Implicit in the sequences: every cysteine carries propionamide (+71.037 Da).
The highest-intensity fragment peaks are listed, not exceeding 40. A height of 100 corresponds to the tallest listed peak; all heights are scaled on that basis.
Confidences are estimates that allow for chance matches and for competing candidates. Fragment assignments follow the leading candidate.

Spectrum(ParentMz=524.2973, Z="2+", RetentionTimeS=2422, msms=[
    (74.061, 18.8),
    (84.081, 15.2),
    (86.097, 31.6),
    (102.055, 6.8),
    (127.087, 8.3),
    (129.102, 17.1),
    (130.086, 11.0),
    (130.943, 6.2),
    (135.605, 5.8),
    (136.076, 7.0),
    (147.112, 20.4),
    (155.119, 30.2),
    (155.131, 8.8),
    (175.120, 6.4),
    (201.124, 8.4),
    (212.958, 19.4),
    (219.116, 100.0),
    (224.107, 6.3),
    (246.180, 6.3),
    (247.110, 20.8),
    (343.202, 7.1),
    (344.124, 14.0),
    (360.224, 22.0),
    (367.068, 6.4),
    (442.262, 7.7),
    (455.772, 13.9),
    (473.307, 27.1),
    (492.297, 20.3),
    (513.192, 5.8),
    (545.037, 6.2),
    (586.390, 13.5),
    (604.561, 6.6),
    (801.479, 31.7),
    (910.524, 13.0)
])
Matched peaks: 147.112 (y1 +K), 246.180 (y2 +V), 360.224 (y3 +N), 473.307 (y4 +L), 586.390 (y5 +L), 801.479 (y7 +NT), 247.110 (b2 +M[Oxidation]V), 129.102 (y1-H2O), 130.086 (y1-NH3), 442.262 (y8-NH3++), 344.124 (b3-NH3), 219.116 (a2), 492.297 (parent-CH4SO++), 74.061 (immonium T), 84.081 (immonium K-NH3), 86.097 (immonium L/I)
Call: M[Oxidation]VNTLLNVK
Reliability: confident
Theoretical neutral mass: 1046.5794 Da
Precursor mass error: +0.6 ppm
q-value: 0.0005

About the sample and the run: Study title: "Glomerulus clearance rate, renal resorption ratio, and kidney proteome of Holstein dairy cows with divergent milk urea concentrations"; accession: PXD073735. Taxonomy: Bos taurus. Digested with trypsin. Which instrument? Q Exactive HF.